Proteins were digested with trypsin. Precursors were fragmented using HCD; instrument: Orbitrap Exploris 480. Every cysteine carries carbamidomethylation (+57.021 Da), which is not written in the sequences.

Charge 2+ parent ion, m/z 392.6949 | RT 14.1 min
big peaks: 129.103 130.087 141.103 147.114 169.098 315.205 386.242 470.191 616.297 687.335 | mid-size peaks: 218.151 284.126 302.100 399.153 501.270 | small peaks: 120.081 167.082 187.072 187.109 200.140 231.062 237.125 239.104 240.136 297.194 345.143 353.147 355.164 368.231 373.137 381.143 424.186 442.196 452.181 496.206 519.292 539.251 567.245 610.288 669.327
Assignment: PEGADPAK
ID confidence: less likely
Could also be: PEQDPAK [less likely]; EPGADPAK [less likely]
Fragment ions (first sequence): 129.103 -> y1-H2O | 130.087 -> y1-NH3 | 141.103 -> internal PA-CO | 147.114 -> y1 | 169.098 -> internal PA | 187.072 -> internal EG | 200.140 -> y2-H2O | 218.151 -> y2 | 284.126 -> b3 | 297.194 -> y3-H2O | 315.205 -> y3 | 355.164 -> b4 | 373.137 -> internal EGAD | 442.196 -> a5 | 452.181 -> b5-H2O | 470.191 -> b5 | 501.270 -> y5 | 539.251 -> a6 | 567.245 -> b6 | 669.327 -> y7-H2O | 687.335 -> y7